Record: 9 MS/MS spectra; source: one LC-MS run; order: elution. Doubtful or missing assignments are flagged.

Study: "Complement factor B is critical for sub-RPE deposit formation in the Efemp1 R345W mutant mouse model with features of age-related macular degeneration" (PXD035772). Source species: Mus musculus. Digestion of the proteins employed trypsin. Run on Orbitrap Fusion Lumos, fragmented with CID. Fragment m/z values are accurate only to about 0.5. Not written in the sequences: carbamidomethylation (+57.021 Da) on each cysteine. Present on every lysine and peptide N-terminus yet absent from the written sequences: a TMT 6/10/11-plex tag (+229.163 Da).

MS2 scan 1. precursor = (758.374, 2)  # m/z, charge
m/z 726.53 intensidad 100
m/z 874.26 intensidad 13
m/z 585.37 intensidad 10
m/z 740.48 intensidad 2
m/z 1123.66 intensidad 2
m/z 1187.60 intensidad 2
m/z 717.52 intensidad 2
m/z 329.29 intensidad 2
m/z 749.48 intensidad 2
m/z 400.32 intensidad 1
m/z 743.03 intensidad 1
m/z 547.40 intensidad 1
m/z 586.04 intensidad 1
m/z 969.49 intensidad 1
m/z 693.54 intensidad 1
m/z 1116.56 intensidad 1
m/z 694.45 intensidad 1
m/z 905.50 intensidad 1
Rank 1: VAFSSGSM[+15.9949]SGGAGR (60%)
Ion assignments: 329.29 is b1, 547.40 is b3, 585.37 is y13-H2O^2+, 1187.60 is y13

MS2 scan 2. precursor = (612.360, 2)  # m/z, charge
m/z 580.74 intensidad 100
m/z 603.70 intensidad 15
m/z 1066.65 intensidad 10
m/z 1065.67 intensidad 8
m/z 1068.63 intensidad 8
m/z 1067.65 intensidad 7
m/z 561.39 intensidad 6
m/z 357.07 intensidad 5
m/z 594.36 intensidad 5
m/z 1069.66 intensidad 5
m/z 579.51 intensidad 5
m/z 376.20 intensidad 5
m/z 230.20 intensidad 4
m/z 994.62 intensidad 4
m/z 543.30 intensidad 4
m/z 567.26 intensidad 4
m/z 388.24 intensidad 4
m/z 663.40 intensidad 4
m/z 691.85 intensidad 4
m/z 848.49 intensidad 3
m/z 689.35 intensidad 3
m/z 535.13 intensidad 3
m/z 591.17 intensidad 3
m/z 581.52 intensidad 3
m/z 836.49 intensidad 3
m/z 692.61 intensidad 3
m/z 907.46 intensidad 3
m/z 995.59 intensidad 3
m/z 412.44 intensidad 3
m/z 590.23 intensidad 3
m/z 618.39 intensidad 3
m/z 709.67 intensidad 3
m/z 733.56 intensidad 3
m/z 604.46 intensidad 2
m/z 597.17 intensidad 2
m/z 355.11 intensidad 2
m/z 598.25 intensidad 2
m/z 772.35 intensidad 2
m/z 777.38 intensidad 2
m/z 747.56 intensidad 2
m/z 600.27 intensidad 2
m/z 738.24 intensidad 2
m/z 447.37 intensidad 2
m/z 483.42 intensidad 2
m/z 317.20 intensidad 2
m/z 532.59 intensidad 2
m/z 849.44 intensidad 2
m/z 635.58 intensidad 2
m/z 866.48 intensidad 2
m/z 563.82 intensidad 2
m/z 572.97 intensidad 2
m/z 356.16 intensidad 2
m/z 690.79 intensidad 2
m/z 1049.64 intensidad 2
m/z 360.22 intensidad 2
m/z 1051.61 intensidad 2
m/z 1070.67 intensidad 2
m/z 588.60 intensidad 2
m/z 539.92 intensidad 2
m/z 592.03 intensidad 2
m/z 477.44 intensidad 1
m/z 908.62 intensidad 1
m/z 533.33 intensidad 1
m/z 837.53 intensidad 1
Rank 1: SAFQNAK (90%)
Mods: only the fixed ones; Chemical formula: C49[13C]8H92N12[15N]2O15
Ion assignments: 317.20 is b1, 376.20 is y1, 388.24 is b2, 447.37 is y2, 543.30 is y3-H2O, 561.39 is y3, 603.70 is prec-H2O^2+, 663.40 is b4, 689.35 is y4, 777.38 is b5, 836.49 is y5, 837.53 is y5 isotope, 848.49 is b6, 849.44 is b6 isotope, 907.46 is y6, 908.62 is y6 isotope

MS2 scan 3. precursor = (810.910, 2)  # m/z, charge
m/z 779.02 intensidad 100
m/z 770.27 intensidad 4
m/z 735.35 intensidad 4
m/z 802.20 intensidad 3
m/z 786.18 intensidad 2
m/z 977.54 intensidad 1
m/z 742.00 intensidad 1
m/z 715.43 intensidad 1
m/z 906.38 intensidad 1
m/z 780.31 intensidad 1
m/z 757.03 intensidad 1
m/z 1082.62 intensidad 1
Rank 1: NMM[+15.9949]GNIAGANNLR (30%); alternatively NM[+15.9949]MGNIAGANNLR (30%)
The peaks do not settle the modification site.
Ion assignments for the leading candidate: 802.20 is prec-H2O^2+, 977.54 is b7

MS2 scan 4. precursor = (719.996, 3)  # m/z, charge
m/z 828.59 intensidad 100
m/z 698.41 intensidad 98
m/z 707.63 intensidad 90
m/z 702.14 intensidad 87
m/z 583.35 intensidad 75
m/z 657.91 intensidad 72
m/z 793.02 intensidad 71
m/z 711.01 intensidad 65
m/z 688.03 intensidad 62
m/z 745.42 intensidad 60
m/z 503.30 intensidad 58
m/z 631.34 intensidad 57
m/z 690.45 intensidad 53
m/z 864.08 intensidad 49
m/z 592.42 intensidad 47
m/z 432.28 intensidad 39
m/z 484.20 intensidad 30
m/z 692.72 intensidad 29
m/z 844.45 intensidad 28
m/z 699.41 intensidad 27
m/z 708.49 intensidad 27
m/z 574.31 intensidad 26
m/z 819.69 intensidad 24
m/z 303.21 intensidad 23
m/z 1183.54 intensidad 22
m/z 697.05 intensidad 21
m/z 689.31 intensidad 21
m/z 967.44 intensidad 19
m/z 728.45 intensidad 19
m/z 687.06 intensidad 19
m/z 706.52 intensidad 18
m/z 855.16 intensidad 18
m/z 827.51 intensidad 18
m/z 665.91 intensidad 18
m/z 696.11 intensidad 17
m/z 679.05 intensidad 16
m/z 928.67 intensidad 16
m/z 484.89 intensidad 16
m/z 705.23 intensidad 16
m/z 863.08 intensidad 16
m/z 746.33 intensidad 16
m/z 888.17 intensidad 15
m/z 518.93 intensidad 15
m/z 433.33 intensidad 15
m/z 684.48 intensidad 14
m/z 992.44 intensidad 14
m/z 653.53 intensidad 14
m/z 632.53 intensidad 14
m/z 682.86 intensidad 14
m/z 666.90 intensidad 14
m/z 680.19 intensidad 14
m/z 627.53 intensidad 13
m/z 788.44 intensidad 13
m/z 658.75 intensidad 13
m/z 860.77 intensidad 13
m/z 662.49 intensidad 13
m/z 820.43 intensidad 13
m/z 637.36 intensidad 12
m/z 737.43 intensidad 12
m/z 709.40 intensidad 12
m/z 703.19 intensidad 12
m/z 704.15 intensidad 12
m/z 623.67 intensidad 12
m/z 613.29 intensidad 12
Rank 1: MAGTM[+15.9949]ETSEMVNGAAEQR (55%); alternatively M[+15.9949]AGTMETSEMVNGAAEQR (45%)
The peaks do not settle the modification site.
Ion assignments for the leading candidate: 303.21 is y2, 432.28 is y3 or b2, 503.30 is y4, 574.31 is y5, 583.35 is b9-H2O^2+, 592.42 is b9^2+, 613.29 is y6-H2O, 631.34 is y6, 632.53 is y6 isotope, 657.91 is b10^2+, 698.41 is b11-H2O^2+, 707.63 is b11^2+, 737.43 is b5, 745.42 is y7, 746.33 is y7 isotope, 793.02 is b13^2+, 828.59 is b14^2+, 844.45 is y8, 864.08 is y16^2+ or b15^2+, 928.67 is b16^2+, 967.44 is b7, 992.44 is b17^2+, 1183.54 is b9

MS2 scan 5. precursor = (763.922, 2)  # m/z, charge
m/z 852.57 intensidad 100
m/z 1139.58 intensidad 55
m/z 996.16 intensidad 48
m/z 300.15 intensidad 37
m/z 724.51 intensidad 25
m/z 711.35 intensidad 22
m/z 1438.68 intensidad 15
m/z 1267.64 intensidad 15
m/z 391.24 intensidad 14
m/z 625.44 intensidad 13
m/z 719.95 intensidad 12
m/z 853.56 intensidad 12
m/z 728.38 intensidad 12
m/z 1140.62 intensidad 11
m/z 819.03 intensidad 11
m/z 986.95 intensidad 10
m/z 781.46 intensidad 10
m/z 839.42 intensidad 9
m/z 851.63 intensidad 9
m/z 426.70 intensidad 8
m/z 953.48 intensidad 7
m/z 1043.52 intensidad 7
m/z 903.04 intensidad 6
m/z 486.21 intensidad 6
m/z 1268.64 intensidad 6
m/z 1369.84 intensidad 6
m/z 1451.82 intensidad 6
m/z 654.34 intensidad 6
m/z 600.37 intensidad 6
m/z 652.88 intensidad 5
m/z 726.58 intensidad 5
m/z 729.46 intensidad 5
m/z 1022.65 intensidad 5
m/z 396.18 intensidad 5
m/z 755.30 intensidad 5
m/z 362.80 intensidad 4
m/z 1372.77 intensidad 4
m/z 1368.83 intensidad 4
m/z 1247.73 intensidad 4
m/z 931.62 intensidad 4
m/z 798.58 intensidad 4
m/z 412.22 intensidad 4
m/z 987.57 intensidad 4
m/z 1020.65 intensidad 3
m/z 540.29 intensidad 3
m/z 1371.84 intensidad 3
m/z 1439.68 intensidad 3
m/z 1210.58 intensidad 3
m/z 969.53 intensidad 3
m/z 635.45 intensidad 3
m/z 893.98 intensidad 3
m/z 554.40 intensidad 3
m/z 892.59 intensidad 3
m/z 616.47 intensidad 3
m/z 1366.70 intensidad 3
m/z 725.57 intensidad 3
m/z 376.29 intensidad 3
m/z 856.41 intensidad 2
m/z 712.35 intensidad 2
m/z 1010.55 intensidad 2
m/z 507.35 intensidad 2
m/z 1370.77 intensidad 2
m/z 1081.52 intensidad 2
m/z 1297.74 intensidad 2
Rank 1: GTNNLYQMK (98%)
Mods: only the fixed ones; Chemical formula: C61[13C]8H113N15[15N]2O19S
Ion assignments: 376.29 is y1, 507.35 is y2, 616.47 is b4, 635.45 is y3, 711.35 is b5-H2O, 781.46 is y4-NH3, 798.58 is y4, 892.59 is b6, 1020.65 is b7, 1139.58 is y7, 1140.62 is y7 isotope

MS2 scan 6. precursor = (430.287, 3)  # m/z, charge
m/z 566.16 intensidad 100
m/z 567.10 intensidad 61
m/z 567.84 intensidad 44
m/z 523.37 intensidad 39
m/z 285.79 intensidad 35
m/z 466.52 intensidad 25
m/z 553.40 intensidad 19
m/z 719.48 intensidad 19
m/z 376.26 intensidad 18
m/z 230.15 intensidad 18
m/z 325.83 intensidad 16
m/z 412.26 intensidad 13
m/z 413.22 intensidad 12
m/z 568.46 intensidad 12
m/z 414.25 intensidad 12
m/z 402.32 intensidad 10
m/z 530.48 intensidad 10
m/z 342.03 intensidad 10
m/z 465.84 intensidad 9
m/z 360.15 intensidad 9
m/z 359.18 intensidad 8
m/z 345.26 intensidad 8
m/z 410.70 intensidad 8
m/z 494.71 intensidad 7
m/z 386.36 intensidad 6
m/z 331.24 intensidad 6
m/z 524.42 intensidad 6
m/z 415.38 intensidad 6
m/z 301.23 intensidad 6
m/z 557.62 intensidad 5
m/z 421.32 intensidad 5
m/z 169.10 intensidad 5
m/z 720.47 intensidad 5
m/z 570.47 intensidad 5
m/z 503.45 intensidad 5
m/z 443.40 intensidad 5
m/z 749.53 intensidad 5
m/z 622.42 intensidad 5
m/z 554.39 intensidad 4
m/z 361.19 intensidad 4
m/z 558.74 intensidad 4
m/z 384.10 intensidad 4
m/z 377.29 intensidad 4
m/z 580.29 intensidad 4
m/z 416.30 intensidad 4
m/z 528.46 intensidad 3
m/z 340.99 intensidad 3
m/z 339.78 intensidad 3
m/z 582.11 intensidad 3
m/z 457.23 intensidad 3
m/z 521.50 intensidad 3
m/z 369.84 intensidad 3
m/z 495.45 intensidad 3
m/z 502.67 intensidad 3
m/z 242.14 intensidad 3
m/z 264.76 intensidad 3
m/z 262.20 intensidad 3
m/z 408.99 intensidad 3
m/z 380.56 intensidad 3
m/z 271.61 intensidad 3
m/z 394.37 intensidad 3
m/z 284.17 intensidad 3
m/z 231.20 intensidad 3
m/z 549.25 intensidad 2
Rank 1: ALRPVFK (98%)
Mods: only the fixed ones; Chemical formula: C56[13C]8H107N13[15N]2O12
Ion assignments: 285.79 is b3^2+, 301.23 is b1, 359.18 is y1-NH3, 360.15 is y4^2+, 376.26 is y1, 377.29 is y1 isotope, 523.37 is y2, 524.42 is y2 isotope, 553.40 is b3-NH3, 554.39 is b3-NH3 isotope, 570.47 is b3, 622.42 is y3, 719.48 is y4, 720.47 is y4 isotope

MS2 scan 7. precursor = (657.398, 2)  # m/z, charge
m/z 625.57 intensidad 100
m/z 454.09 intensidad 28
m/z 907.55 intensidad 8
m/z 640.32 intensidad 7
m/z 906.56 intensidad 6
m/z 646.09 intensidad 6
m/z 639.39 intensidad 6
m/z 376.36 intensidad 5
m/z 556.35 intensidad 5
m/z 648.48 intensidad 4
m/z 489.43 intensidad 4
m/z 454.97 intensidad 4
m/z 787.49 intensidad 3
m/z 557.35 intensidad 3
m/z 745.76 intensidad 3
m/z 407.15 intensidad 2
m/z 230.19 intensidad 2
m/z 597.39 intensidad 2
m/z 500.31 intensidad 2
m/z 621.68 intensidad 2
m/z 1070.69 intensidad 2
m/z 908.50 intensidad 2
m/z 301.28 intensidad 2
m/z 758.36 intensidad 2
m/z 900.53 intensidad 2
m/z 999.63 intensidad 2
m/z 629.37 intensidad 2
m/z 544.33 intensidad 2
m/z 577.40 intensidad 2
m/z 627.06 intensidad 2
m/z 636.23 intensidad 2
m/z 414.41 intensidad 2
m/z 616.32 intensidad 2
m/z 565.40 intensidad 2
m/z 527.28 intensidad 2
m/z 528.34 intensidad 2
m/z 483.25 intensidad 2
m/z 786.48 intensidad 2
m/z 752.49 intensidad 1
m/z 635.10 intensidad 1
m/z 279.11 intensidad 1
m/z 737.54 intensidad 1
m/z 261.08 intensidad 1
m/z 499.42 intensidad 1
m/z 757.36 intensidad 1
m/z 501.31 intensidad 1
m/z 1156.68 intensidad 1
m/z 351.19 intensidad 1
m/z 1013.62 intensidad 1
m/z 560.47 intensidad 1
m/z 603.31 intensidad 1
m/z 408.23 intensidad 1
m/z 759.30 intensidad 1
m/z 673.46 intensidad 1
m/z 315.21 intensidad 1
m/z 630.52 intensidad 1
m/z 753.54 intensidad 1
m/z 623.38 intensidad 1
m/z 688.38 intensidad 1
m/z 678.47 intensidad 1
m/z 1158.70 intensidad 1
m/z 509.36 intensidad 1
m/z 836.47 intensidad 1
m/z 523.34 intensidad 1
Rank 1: ALYTLM[+15.9949]K (90%)
Mods: oxidation on M6; Chemical formula: C55[13C]8H106N10[15N]2O15S
Ion assignments: 376.36 is y1, 648.48 is prec-H2O^2+

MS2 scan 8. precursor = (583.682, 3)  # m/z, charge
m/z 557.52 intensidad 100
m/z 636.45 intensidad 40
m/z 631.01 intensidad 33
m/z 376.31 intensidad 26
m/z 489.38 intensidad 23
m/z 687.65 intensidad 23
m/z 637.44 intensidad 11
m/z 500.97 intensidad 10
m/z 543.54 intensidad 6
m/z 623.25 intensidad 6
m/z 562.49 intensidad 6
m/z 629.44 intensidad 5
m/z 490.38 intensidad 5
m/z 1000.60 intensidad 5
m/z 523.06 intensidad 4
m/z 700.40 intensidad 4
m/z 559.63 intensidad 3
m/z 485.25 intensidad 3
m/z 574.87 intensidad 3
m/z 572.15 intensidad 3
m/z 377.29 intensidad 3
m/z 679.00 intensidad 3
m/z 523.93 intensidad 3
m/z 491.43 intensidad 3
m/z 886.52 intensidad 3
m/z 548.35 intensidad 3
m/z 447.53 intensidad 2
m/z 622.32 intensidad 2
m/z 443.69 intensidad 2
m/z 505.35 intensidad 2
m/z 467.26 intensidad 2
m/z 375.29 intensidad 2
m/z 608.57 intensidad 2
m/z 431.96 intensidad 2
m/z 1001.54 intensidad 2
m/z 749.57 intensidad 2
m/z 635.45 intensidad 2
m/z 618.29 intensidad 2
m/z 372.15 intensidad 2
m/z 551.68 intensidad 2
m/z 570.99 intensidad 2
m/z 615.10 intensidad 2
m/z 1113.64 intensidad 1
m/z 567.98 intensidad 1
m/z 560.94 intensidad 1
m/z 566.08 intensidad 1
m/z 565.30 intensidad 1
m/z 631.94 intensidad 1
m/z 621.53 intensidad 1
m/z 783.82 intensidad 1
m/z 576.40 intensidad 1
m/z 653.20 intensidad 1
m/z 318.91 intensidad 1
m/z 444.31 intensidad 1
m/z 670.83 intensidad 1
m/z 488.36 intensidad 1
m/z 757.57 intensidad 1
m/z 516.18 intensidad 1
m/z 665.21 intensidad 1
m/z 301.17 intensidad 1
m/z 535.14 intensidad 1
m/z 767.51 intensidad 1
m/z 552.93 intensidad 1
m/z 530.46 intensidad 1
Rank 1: TQAVAGENIFIK (99%)
Mods: only the fixed ones; Chemical formula: C74[13C]8H135N17[15N]2O22
Ion assignments: 375.29 is y4^2+, 376.31 is y1, 377.29 is y1 isotope, 443.69 is b7^2+, 489.38 is y2, 490.38 is y2 isotope, 500.97 is b8^2+, 548.35 is b9-H2O^2+, 557.52 is b9^2+, 629.44 is b4, 631.01 is b10^2+, 636.45 is y3, 637.44 is y3 isotope, 687.65 is b11^2+, 700.40 is b5, 886.52 is b7, 1000.60 is b8, 1001.54 is b8 isotope

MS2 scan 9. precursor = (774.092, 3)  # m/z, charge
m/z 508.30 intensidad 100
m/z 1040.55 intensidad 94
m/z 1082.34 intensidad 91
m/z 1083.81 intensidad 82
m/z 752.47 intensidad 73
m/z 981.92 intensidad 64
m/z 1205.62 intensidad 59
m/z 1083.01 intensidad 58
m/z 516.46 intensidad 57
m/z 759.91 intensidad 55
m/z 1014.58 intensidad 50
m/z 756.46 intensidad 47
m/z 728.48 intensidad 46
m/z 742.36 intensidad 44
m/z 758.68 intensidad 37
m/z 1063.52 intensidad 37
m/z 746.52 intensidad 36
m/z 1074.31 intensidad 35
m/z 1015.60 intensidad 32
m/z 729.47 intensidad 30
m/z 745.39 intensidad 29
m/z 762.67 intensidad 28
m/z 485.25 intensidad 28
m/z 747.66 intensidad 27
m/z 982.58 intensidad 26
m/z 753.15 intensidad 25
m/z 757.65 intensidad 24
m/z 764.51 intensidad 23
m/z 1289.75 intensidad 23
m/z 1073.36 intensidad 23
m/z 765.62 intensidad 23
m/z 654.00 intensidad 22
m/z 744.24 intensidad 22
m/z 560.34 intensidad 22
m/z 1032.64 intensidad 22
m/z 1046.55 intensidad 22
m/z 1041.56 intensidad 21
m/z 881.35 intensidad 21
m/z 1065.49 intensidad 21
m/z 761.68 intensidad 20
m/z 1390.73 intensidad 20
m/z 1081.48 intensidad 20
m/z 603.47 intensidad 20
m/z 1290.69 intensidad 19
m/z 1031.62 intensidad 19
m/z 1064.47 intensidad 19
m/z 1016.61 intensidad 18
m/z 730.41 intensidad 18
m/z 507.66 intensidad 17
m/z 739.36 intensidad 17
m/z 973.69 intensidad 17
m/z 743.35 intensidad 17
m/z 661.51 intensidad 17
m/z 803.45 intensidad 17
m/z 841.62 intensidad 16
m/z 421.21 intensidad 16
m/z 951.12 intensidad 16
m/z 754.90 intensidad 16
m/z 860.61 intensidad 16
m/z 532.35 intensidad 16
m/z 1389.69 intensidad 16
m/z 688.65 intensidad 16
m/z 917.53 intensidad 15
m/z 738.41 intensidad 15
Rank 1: EGGSPALSTLFPPPRAPGSPR (90%)
Mods: only the fixed ones; Chemical formula: C101[13C]4H167N28[15N]O30
Ion assignments: 516.46 is y10^2+, 560.34 is b4, 728.48 is b6, 742.36 is b13^2+, 841.62 is b7, 881.35 is y17^2+, 917.53 is y9-NH3, 981.92 is y20^2+ or b18^2+, 1031.62 is y10, 1289.75 is b11, 1290.69 is b11 isotope